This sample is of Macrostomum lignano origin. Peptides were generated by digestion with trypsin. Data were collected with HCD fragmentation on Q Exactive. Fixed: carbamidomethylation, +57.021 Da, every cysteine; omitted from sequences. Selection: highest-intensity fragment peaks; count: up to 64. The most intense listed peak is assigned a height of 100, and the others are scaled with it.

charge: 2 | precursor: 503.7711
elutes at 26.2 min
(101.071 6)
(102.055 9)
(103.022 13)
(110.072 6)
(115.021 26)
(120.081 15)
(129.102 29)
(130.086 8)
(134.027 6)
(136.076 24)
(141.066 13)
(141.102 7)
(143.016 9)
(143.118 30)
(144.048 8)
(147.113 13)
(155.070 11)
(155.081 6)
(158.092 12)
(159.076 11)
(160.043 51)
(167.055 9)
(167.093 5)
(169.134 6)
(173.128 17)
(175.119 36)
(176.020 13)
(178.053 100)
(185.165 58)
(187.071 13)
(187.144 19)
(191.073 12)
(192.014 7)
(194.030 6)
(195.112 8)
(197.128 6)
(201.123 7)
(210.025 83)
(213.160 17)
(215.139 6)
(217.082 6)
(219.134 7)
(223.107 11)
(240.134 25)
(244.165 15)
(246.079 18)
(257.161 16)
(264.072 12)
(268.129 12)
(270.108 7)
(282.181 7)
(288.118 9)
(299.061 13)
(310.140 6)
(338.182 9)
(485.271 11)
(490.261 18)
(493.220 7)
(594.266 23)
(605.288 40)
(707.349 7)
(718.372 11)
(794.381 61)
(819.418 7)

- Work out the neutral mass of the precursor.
  That works out to 1005.528 Da: (m/z − 1.00728) × 2.

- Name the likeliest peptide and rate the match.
    LVSITSCAR (0.99)

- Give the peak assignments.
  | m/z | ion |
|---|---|
| 158.092 | y(1)-17 |
| 175.119 | y(1) |
| 185.165 | a(2) |
| 213.160 | b(2) |
| 282.181 | b(3)-18 |
| 493.220 | y(4) |
| 594.266 | y(5) |
| 707.349 | y(6) |
| 794.381 | y(7) |

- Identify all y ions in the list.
  y1, y4, y5, y6 and y7.

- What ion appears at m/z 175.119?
  The identity of the m/z 175.119 peak is y(1): the last residue (R), charge 1+.